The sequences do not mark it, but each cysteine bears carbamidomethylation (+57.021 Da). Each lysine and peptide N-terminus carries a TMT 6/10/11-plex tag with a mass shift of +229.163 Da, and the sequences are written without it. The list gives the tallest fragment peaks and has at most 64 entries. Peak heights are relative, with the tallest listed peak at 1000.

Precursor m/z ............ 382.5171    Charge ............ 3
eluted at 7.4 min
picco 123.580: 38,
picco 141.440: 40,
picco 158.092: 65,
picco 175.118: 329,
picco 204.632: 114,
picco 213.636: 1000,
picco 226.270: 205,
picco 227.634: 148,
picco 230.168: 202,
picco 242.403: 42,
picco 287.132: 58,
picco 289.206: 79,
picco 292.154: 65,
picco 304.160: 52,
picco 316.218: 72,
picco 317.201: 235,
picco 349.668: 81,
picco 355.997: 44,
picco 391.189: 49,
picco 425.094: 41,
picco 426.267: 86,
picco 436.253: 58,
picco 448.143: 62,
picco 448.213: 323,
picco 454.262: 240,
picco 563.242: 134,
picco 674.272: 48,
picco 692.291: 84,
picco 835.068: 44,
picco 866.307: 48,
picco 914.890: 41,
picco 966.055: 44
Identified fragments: 175.118 = y1, 304.160 = y2, 391.189 = y3, 448.213 = y4, 563.242 = y5, 317.201 = b1, 454.262 = b2, 227.634 = b2++, 292.154 = b3++, 349.668 = b4++, 158.092 = y1-NH3, 287.132 = y2-NH3, 674.272 = y6-H2O, 436.253 = b2-H2O, 289.206 = a1, 426.267 = a2, 230.168 = cleaved tag
Peptide matches: {"SHEDGSER": "very high, 99%"}
Mass error: -1.5 ppm; Explained intensity: 54%; Bonds covered: 7 of 7; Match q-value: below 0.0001; Source protein: Poly(ADP-ribose) glycohydrolase (PARG, Q86W56); Position in protein: 804-811; Taxon: Homo sapiens; Measured neutral mass: 1144.529 Da; Stretches of unproven order: none

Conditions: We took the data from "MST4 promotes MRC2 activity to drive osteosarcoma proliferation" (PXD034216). Taxon: Homo sapiens. Digestion was done with trypsin. Instrument and fragmentation method: Orbitrap Fusion, HCD.